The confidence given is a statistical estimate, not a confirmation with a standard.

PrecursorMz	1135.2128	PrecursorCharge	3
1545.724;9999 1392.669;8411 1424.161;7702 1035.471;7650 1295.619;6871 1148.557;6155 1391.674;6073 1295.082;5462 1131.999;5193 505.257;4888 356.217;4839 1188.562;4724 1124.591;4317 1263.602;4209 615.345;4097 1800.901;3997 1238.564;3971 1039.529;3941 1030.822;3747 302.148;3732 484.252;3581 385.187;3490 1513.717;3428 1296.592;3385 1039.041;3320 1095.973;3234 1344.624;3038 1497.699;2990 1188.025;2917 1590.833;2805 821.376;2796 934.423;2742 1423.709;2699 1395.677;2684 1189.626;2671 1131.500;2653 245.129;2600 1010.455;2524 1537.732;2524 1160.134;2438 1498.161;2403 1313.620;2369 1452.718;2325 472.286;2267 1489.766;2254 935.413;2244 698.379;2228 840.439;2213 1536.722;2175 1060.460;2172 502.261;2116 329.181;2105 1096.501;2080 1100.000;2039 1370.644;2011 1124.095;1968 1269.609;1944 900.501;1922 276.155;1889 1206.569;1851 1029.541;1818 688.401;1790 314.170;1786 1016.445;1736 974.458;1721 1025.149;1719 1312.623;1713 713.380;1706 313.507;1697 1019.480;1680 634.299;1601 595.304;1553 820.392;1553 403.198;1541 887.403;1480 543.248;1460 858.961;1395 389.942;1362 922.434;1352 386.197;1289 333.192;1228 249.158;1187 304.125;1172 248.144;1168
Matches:
1. EALPFGTVLTLAATGSEMNAGSVITNWETQEK with a potassium ion in place of a proton (+37.956 Da) (unlocalised), 0.90
Fragment ions:
y_2	276.155
int PFG	302.148
b_3	314.170
int ITN	329.181
y_3-H2O	386.197
int PFGT	403.198
int PFGTV	502.261
y_4	505.257
int PFGTVL	615.345
y_5	634.299
y_6	820.392
y_7	934.423
b_10	1029.541
y_29+++	1030.822
y_8	1035.471
y_19++	1060.460
y_20++	1095.973
y_21++	1131.500
y_21++ iso1	1131.999
y_9	1148.557
y_22++	1188.025
y_23++	1238.564
y_24++	1295.082
y_25++	1344.624
y_12	1391.674
y_12 iso1	1392.669
y_29-H2O++	1536.722
y_29++	1545.724

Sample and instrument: Organism of origin: Bacillus atrophaeus ATCC 9372. Experimental condition: strain: ATCC 9372; material: spores; extract: SDS-PAGE single band, trypsin digest. Digest: trypsin. MS used: Q Exactive HF.